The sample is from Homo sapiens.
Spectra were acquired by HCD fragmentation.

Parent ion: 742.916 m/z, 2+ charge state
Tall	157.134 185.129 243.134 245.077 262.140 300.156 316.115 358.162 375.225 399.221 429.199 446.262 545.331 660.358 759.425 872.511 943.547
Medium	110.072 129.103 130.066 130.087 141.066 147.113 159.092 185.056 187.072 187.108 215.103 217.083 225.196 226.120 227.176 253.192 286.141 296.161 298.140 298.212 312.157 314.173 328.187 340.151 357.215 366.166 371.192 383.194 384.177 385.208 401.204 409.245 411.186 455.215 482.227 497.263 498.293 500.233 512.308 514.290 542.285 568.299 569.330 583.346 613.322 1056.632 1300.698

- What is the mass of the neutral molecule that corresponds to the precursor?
  A neutral mass of 1483.817 Da follows from (m/z − 1.00728) × 2.

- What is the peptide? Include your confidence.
    LADELALVDVALDK | very high

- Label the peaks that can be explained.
  m/z 129.10: y1-H2O
m/z 130.09: y1-NH3
m/z 147.11: y1
m/z 157.13: a2
m/z 185.13: b2
m/z 187.07: int(AD)
m/z 187.11: int(VD-CO)
m/z 215.10: int(VD)
m/z 217.08: int(DE-CO)
m/z 243.13: int(EL)
m/z 245.08: int(DE)
m/z 262.14: y2
m/z 286.14: int(DVA)
m/z 296.16: int(ELA-H2O)
m/z 298.21: int(LAL)
m/z 300.16: b3
m/z 314.17: int(ELA)
m/z 316.12: int(ADE)
m/z 328.19: int(LVD)
m/z 340.15: int(DEL-H2O)
m/z 357.22: y3-H2O
m/z 358.16: int(DEL)
m/z 375.23: y3
m/z 385.21: int(VDVA)
m/z 399.22: int(ALVD)
m/z 401.20: a4
m/z 411.19: b4-H2O
m/z 429.20: b4
m/z 446.26: y4
m/z 514.29: a5
m/z 542.29: b5
m/z 545.33: y5
m/z 613.32: b6
m/z 660.36: y6
m/z 759.43: y7
m/z 872.51: y8
m/z 943.55: y9
m/z 1056.63: y10
m/z 1300.70: y12

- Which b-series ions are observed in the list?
  b2, b3, b4, b5 and b6.

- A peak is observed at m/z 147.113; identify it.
  The signal at m/z 147.113 is annotated y1: the last residue (K), charge 1+.

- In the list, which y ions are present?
  y1, y2, y3, y4, y5, y6, y7, y8, y9, y10 and y12.